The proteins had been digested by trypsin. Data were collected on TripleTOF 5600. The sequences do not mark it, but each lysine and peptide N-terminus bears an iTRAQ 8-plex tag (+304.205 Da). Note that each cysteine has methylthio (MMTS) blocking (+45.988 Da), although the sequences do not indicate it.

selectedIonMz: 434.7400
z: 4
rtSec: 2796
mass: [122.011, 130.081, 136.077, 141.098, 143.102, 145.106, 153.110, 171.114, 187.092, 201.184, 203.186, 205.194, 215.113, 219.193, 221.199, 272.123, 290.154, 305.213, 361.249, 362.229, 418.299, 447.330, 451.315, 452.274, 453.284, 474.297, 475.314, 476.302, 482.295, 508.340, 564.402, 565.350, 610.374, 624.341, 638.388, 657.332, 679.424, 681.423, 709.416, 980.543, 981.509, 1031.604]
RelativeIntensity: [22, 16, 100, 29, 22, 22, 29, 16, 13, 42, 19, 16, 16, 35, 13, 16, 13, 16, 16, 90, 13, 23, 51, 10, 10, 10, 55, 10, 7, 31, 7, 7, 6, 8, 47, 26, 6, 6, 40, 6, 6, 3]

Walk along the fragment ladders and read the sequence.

The neutral mass of the precursor (m/z 434.7400, 4+) is 1734.931 Da.

y fragments, read from the C-terminus, starting with one water and one proton (19.018):
y1 451.315: +432.297 = K(+304.21)
y2 508.340: +57.025 = G
y3 657.332: +148.992 = C(+45.99)
MH+ - last y ion: 1078.61 = an unread stretch

Series: b; read from: N-terminus; start: a proton (1.007):
b1 362.229: +361.222 = G with the terminal +304.21
b2 475.314: +113.085 = L/I
b3 638.388: +163.074 = Y
b4 709.416: +71.028 = A
b(n) 980.543: +271.127 = maybe D + R; order not shown

The complement of y 657.332 lies 99.07 from b 980.543: V

Combined: GLYA[271.127]VCGK. These steps give only the mass of each gap. Each L may be isoleucine.

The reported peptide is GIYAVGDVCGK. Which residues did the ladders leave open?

- VGD: calculated 271.117, observed 271.127
Whole peptide: calculated 1734.926 Da, measured 1734.931.

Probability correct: 99%
Marked peaks:
136.08 → Imm-Y
272.12 → int(VGD)
305.21 → whole tag
362.23 → b1
447.33 → a2
451.32 → y1
475.31 → b2
508.34 → y2
610.37 → a3
638.39 → b3
657.33 → y3
681.42 → a4
709.42 → b4
980.54 → b7